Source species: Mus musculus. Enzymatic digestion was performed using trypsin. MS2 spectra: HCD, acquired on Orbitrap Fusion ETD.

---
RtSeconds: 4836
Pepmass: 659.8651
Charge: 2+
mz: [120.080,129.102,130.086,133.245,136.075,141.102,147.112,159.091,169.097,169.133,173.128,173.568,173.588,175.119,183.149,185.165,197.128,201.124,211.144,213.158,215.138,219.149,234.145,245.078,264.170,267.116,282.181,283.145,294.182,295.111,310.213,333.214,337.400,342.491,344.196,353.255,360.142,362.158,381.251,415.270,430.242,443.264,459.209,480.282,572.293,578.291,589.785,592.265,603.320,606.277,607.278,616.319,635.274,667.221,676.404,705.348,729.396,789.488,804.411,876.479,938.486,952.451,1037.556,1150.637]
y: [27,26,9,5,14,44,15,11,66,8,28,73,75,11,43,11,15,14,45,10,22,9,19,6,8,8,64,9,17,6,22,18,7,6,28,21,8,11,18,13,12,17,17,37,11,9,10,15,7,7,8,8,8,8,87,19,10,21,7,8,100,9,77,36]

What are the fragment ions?
y1 +K = 147.112, y2 +S = 234.145, y3 +V = 333.214, y4 +F = 480.282, y6 +PV = 676.404, y7 +L = 789.488, y8 +C[Methylthio] = 938.486, y9 +V = 1037.556, y10 +L = 1150.637, b2 +AP = 169.097, b3 +L = 282.181, b4 +V = 381.251, y1-H2O = 129.102, y1-NH3 = 130.086, b3-H2O = 264.170, a2 = 141.102, a4 = 353.255, internal-PV-CO = 169.133, internal-PL-CO = 183.149, internal-LV-CO = 185.165, internal-PV = 197.128, internal-PL = 211.144, internal-LV = 213.158, internal-PLV = 310.213, internal-PVF = 344.196, internal-C[Methylthio]LP = 360.142, internal-LVC[Methylthio] = 362.158, internal-PVFV = 443.264, internal-PLVC[Methylthio] = 459.209, internal-PLVC[Methylthio]L = 572.293, imm. F = 120.080

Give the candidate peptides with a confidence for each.
APLVC[Methylthio]LPVFVSK
Match confidence: confident, 99%

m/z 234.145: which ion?
The ion at m/z 234.145 is y2, corresponding to the last 2 residues (SK), charge 1+.

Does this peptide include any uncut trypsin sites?
It has none.

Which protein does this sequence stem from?
Ester hydrolase C11orf54 homolog (Q91V76), residues 245 to 256 (other genes whose proteins hold it: 1).